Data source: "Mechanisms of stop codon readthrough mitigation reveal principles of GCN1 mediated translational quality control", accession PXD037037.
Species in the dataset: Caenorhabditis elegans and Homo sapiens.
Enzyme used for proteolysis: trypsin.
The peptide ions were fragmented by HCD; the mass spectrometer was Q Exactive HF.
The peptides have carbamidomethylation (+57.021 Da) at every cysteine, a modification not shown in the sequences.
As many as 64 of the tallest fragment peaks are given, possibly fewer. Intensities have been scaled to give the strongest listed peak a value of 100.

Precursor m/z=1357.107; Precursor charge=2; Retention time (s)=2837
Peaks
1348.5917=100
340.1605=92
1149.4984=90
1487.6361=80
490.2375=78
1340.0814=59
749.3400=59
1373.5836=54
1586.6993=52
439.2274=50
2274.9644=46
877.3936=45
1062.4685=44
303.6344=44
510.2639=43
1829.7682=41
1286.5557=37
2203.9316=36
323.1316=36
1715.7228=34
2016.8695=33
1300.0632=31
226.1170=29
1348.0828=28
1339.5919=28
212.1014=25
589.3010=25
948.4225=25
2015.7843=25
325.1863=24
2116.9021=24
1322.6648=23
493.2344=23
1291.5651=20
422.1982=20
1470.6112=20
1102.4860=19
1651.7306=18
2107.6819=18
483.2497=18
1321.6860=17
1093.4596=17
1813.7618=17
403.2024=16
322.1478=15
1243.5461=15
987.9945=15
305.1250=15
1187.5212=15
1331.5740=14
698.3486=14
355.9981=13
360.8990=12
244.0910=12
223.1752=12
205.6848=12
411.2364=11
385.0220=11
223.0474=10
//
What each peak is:
m/z 1348.59: precursor-17^2
m/z 340.16: b3
m/z 1149.50: y10
m/z 1487.64: y13
m/z 490.24: y4
m/z 749.34: y6
m/z 1373.58: y12
m/z 1586.70: y14
m/z 439.23: b4
m/z 2274.96: y20
m/z 877.39: y7
m/z 1062.47: y9
m/z 510.26: b5
m/z 1829.77: y16
m/z 1286.56: y11
m/z 2203.93: y19
m/z 323.13: b3-17
m/z 1715.72: y15
m/z 1300.06: y23^2
m/z 226.12: int(PQ)
m/z 1348.08: precursor-18^2
m/z 212.10: b2
m/z 589.30: y5
m/z 948.42: y8
m/z 325.19: int(PQV)
m/z 2116.90: y18
m/z 493.23: b5-17
m/z 1291.57: y23-17^2
m/z 422.20: b4-17
m/z 1470.61: y13-17
m/z 1102.49: y19^2
m/z 1651.73: b15
m/z 483.25: int(PQVAS)
m/z 1093.46: y19-18^2
m/z 403.20: y3
m/z 322.15: b3-18
m/z 1187.52: y21^2
m/z 698.35: b7
m/z 244.09: int(NE)
Plausible peptides:
#1 NPQVASTWNEVNSHSNAQCVSNNR (very strong)
Modifications: only the fixed ones | Calculated mass: 2712.2059 Da | Explained intensity: 78% | Taxon: Homo sapiens | Observed mass: 2712.199 Da